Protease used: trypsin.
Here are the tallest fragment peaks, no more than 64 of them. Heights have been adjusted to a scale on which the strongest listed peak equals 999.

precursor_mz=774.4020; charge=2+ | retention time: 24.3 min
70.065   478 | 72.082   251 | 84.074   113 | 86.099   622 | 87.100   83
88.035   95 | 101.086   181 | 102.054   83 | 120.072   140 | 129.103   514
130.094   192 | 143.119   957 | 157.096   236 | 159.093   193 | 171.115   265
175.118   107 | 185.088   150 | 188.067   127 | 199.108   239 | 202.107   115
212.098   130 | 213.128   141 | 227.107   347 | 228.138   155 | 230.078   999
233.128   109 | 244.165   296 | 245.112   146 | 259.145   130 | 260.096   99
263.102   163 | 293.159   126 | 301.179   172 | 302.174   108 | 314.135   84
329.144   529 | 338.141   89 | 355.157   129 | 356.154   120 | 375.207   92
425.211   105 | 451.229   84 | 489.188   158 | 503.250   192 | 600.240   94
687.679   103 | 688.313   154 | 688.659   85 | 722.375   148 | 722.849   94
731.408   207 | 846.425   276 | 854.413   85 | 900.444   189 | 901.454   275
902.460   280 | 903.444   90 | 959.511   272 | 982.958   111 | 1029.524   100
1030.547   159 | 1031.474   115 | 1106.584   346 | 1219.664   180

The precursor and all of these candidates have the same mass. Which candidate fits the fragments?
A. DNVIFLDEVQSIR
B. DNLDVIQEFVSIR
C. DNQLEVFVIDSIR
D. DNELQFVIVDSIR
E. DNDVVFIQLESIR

DNVIFLDEVQSIR, listed as A. Matches among the b and y ions: 8 for A, 2 for B, 4 for C, 5 for D and 2 for E.

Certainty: 99%
Fragment assignments:
* 230.078 = b2
* 86.099 = imm L/I
* 329.144 = b3
* 1106.584 = y9
* 846.425 = y7
* 959.511 = y8
* 72.082 = imm V
* 731.408 = y6
* 1219.664 = y10
* 175.118 = y1
* 425.211 = b4-NH3
* 87.100 = imm L/I M+1
* 102.054 = imm E